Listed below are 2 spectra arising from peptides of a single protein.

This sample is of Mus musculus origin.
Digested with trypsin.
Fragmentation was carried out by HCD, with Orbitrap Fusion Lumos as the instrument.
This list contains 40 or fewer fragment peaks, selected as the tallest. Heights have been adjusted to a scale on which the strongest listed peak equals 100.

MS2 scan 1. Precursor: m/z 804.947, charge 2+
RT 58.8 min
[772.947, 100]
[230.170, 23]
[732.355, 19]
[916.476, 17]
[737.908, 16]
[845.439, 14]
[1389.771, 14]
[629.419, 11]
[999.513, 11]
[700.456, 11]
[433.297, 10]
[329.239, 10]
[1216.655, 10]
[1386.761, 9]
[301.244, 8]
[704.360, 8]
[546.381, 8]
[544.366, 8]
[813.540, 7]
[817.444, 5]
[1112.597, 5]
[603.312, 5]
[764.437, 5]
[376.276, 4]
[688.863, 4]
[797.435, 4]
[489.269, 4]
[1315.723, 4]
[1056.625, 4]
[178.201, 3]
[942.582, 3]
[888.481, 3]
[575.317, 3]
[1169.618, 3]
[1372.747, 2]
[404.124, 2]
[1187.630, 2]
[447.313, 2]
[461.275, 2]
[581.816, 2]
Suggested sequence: (tmt)-VC(cam)NELAM(ox)LGK(tmt), 99%
Fragment matches: 376.276 is y1+; 433.297 is y2+; 546.381 is y3+; 329.239 is b1+; 489.269 is b2+; 603.312 is b3+; 732.355 is b4+; 845.439 is b5+; 916.476 is b6+; 629.419 is y4-CH4SO+; 700.456 is y5-CH4SO+; 813.540 is y6-CH4SO+; 942.582 is y7-CH4SO+; 1056.625 is y8-CH4SO+; 1216.655 is y9-CH4SO+; 999.513 is b7-CH4SO+; 1112.597 is b8-CH4SO+; 1169.618 is b9-CH4SO+; 301.244 is a1+; 461.275 is a2+; 575.317 is a3+; 704.360 is a4+; 817.444 is a5+; 888.481 is a6+; 772.947 is parent-CH4SO++; 404.124 is internal-C(cam)NE; 230.170 is tag ion

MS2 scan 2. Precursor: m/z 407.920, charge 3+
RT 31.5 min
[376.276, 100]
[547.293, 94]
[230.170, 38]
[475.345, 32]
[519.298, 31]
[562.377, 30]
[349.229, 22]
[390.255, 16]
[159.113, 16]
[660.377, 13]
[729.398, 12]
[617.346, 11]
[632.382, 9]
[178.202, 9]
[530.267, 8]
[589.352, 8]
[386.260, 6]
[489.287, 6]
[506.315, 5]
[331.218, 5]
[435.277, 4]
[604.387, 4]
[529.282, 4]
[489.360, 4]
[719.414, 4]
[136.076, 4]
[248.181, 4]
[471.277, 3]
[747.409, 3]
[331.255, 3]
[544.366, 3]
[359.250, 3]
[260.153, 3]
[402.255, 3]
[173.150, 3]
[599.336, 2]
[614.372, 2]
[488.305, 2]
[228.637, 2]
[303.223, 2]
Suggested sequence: (tmt)-TSELSVK(tmt), 99%
Fragment matches: 376.276 is y1+; 475.345 is y2+; 562.377 is y3+; 331.218 is b1+; 547.293 is b3+; 660.377 is b4+; 747.409 is b5+; 359.250 is y1-NH3+; 544.366 is y3-H2O+; 529.282 is b3-H2O+; 729.398 is b5-H2O+; 303.223 is a1+; 390.255 is a2+; 519.298 is a3+; 632.382 is a4+; 719.414 is a5+; 230.170 is tag ion

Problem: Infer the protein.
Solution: Vitamin D-binding protein (Gc, P21614).

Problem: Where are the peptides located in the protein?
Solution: VCNELAMLGK (28-37), TSELSVK (88-94).

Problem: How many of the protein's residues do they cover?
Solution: The sequence coverage is 17 of 476 residues, equal to 4%.